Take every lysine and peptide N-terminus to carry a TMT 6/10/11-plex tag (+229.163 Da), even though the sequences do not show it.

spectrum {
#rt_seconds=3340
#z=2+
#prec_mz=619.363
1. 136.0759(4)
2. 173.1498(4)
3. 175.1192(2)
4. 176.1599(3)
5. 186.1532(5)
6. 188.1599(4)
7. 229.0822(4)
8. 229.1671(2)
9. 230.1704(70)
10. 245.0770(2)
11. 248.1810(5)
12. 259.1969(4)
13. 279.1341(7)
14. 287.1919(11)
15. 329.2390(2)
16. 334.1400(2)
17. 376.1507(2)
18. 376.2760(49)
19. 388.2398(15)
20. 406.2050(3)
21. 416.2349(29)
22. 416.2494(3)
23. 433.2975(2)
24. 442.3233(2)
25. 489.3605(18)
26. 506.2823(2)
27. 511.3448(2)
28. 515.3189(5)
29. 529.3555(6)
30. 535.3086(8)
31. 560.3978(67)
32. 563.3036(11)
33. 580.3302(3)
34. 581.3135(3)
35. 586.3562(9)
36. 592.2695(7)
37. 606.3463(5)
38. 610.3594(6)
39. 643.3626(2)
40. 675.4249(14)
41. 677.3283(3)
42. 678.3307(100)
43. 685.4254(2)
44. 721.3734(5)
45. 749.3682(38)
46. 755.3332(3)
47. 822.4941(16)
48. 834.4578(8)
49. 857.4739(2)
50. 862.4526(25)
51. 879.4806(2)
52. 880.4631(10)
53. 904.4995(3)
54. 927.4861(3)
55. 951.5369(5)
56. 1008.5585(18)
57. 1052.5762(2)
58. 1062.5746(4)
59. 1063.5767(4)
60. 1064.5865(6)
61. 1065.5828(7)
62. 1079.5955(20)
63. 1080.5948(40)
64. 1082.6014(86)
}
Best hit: GEFDALK
P(correct): 99%
Modifications: only the fixed ones; Formula: C51[13C]8H94N10[15N]2O16; Theoretical neutral mass: 1236.7120 Da; Share of listed intensity explained: 61%; Source protein: Carbonic anhydrase (CAH7, Q9VH26); Organism: Drosophila melanogaster; Measured neutral mass: 1236.711 Da; Residues the ladder does not order: none
Marked peaks: y1 +K 376.2760, y2 +L 489.3605, y3 +A 560.3978, y4 +D 675.4249, y5 +F 822.4941, y6 +E 951.5369, b1 +G 287.1919, b2 +E 416.2349, b3 +F 563.3036, b4 +D 678.3307, b5 +A 749.3682, b6 +L 862.4526, a1 259.1969, a2 388.2398, a3 535.3086, a5 721.3734, a6 834.4578, precursor-H2O^2 610.3594, internal-FDA 334.1400, intact tag 230.1704

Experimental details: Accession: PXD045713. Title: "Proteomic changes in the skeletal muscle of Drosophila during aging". Sample origin: Drosophila melanogaster. The sample: run type: fraction series; strain: w1118; material: thorax (skeletal muscle), male; mixed conditions: age 1 week and 8 weeks; fraction: 13. Digest: trypsin. Instrument used: Orbitrap Fusion. Fragmentation used: HCD.